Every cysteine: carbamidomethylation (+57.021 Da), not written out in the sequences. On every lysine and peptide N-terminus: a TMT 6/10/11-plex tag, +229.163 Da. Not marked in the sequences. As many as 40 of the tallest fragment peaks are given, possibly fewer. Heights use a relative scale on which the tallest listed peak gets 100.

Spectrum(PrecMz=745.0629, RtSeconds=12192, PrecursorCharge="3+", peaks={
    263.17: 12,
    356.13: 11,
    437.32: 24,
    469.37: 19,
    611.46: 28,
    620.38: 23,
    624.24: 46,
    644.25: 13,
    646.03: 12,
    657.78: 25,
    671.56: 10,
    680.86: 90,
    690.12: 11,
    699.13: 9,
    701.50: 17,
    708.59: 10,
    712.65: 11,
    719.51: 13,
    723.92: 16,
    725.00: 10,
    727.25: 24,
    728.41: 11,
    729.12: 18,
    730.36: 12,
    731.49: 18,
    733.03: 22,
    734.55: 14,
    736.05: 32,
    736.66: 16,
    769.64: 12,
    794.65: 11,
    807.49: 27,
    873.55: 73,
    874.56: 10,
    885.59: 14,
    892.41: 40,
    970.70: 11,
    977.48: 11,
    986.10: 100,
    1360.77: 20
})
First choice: ADTM(+15.99)DLPEELPGVKPF, 90%
Formula: C95[13C]8H163N19[15N]2O31S | Precursor error: -3.8 ppm | Matched intensity: 57% | Cleavages seen: 6 of 15 | From protein: Methylmalonyl-CoA mutase, mitochondrial (Mmut, D3ZKG1) | Protein positions: 159-174 | Species: Rattus norvegicus | Precursor neutral mass: 2232.167 Da | Peptide ends: one end was not made by the enzyme
Fragment assignments:
263.17: y_2+
437.32: y_6++
620.38: y_3+
624.24: b_9++
671.56: y_10++
680.86: b_10++
701.50: y_4-H2O+
719.51: y_4+
807.49: b_13++
873.55: y_6+
874.56: y_6+ iso1
892.41: b_6+
977.48: b_14-NH3++ or b_14-H2O++
986.10: b_14++
1360.77: b_10+

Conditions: The biological material was derived from Rattus norvegicus. Conditions of this sample: strain: Han Wistar (RjHan:WI); time: 12 weeks on diet; diet: CDAA and CSAA animals mixed in one TMT plex. Enzymatic digestion was performed using trypsin. How were the spectra acquired? On Orbitrap Fusion Lumos, using CID. MS2 resolution: low (0.5 m/z tolerance).